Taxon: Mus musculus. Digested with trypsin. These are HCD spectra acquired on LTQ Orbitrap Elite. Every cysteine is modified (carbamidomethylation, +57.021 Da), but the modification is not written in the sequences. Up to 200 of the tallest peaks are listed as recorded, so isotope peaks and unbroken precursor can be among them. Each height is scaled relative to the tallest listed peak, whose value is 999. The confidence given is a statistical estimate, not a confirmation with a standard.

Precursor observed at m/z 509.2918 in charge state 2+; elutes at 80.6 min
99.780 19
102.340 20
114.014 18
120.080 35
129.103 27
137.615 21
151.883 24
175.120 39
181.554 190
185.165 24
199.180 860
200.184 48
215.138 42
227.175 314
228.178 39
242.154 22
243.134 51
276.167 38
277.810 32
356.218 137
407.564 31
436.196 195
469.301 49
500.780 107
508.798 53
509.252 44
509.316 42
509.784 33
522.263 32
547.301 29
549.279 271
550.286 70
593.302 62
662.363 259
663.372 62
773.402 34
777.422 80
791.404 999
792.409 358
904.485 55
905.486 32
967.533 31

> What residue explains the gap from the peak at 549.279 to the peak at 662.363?
The spacing of 113.084 matches leucine or isoleucine (L/I), whose residue mass is 113.084.

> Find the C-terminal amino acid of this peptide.
Arginine [R].

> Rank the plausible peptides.
LIEILCTR
Confidence: secure

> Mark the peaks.
791.404 y6, 199.180 a2, 792.409 y6 13C, 227.175 b2, 549.279 y4, 662.363 y5, 436.196 y3, 356.218 b3, 500.780 prec-NH3++, 550.286 y4 13C, 663.372 y5 13C, 904.485 y7, 243.134 internal-IE, 469.301 b4, 200.184 a2 13C, 215.138 internal-IE-CO, 175.120 y1, 228.178 b2 13C, 276.167 y2, 773.402 y6-H2O, 905.486 y7 13C

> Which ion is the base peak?
The ion observed at m/z 791.404 is y6. It represents the last 6 residues (EILCTR), charge 1+.

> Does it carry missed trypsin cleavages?
Missed cleavages: none.

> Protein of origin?
Annexin A13 (Anxa13, Q99JG3), residues 110 to 117; it is shared, with other genes numbering 1.

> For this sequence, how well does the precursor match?
theoretical_mz=509.2917; error=+0.2 ppm.